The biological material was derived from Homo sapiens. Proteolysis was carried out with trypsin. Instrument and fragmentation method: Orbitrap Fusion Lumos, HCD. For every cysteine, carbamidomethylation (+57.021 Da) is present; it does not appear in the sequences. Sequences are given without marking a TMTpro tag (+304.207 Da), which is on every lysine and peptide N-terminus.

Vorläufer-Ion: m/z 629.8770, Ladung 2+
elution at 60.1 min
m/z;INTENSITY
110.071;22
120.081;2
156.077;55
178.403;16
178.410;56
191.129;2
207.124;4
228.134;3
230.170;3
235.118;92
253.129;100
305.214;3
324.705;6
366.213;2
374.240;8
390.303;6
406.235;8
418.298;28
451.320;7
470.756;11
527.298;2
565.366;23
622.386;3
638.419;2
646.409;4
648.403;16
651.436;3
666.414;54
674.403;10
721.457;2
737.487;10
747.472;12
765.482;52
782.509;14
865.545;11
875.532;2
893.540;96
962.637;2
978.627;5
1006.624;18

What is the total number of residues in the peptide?
Number of residues: 8.

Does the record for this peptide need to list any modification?
No modifications to list.

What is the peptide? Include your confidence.
LFTVQIPH
Assignment confidence: confident

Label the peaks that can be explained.
156.077 → y(1) +H
253.129 → y(2) +P
366.213 → y(3) +I
418.298 → b(1) +L
565.366 → b(2) +F
666.414 → b(3) +T
765.482 → b(4) +V
893.540 → b(5) +Q
1006.624 → b(6) +I
235.118 → y(2)-H2O
648.403 → b(3)-H2O
747.472 → b(4)-H2O
875.532 → b(5)-H2O
390.303 → a(1)
638.419 → a(3)
737.487 → a(4)
865.545 → a(5)
978.627 → a(6)
228.134 → int(VQ)
110.071 → imm(H)
120.081 → imm(F)
305.214 → whole tag

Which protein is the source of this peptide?
Guanine nucleotide-exchange factor SEC12 (PREB, Q9HCU5), residues 264 to 271.

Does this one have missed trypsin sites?
No, none.